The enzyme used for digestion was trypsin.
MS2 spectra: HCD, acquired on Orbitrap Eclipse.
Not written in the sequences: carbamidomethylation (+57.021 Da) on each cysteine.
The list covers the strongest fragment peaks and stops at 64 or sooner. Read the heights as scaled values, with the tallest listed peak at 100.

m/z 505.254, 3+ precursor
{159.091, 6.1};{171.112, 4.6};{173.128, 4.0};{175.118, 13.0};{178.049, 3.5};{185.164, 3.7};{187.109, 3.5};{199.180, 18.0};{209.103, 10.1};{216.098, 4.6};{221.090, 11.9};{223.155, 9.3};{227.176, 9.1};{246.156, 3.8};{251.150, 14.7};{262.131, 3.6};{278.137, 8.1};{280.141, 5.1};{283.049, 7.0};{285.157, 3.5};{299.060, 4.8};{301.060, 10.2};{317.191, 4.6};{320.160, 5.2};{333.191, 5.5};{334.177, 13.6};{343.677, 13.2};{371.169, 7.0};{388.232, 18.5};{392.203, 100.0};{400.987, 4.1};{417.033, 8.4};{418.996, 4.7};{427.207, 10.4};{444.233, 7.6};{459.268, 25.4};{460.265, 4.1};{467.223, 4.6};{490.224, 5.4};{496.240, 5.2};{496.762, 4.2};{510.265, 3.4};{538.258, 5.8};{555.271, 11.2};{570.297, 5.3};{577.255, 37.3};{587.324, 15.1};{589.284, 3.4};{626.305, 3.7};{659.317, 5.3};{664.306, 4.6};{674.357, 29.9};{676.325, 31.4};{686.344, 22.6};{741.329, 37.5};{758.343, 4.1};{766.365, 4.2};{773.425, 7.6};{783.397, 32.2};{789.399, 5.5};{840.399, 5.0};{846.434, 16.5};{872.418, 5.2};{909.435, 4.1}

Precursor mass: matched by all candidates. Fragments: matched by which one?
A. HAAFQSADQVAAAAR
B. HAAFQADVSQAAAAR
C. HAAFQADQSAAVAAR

Answer B: HAAFQADVSQAAAAR.

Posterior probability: 99%
Identified fragments: y1 +R = 175.118, y2 +A = 246.156, y3 +A = 317.191, y4 +A = 388.232, y5 +A = 459.268, y6 +Q = 587.324, y7 +S = 674.357, y8 +V = 773.425, b2 +HA = 209.103, b3 +A = 280.141, b4 +F = 427.207, b5 +Q = 555.271, b5++ = 278.137, b6 +A = 626.305, b7 +D = 741.329, b7++ = 371.169, b8 +V = 840.399, y6-NH3 = 570.297, b3-H2O = 262.131, int. AAAA = 285.157
Likely co-fragmented peptide: YGLVSEEGR (2+), giving b2 = 221.090, b3 = 334.177, y4 = 490.224, y5 = 577.255, y6 = 676.325, y8 = 846.434